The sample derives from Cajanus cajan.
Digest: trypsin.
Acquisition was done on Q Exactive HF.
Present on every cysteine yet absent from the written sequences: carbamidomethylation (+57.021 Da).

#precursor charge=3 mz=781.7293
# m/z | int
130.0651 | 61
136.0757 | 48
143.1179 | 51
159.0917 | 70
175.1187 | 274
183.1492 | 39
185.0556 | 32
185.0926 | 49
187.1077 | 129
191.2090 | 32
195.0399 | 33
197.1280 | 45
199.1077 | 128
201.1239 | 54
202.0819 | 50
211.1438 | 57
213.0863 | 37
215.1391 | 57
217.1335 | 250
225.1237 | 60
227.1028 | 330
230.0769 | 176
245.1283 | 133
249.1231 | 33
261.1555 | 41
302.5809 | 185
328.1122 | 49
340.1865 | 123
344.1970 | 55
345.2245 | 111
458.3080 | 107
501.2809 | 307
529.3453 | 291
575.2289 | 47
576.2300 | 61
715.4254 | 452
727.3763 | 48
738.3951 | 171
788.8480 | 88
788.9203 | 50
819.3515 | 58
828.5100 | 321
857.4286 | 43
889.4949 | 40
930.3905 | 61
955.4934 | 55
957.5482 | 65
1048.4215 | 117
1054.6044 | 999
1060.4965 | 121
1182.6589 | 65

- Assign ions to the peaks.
  159.0917: W immonium; 175.1187: y1; 199.1077: internal PE-28; 202.0819: a2; 217.1335: internal PF-28; 227.1028: internal PE; 230.0769: b2; 245.1283: internal PF; 340.1865: internal PEI; 345.2245: y3; 458.3080: y4; 529.3453: y5; 576.2300: internal PFSED; 715.4254: y6; 828.5100: y7; 957.5482: y8; 1048.4215: b9; 1054.6044: y9; 1182.6589: y10

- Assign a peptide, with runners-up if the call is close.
  DNPFSEDKDLQPEIWALGLR (0.99)